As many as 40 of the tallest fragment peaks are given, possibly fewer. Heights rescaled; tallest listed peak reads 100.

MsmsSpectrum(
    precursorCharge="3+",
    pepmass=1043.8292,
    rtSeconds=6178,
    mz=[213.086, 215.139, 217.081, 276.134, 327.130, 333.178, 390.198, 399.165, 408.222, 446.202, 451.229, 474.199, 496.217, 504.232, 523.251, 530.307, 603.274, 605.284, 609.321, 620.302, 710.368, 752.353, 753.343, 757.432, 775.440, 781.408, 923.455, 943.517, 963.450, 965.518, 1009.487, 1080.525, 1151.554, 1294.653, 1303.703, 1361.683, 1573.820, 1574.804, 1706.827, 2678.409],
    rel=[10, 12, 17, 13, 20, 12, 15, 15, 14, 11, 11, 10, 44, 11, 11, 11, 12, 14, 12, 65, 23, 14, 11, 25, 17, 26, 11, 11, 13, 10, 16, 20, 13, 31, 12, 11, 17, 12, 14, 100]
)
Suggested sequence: TDFQEGDAATLYNSVH[+57.0215]TQIFTLPDNFK
Certainty: 25%
Next best: something else (prob. 75%)
Observed mass: 3128.466 Da
Explained peaks:
- 408.222: y3
- 523.251: y4
- 620.302: y5
- 217.081: b2
- 603.274: y5-NH3
- 474.199: b4-H2O

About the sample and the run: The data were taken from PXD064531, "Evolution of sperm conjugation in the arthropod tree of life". Sample conditions: organism: Cuerna striata; material: spermatostyles (pooled from several males); extract: SDS-PAGE gel slice, in-gel tryptic digest; fraction: gel slice 4. The peptides come from proteins digested with trypsin. Instrument | Orbitrap Fusion Lumos.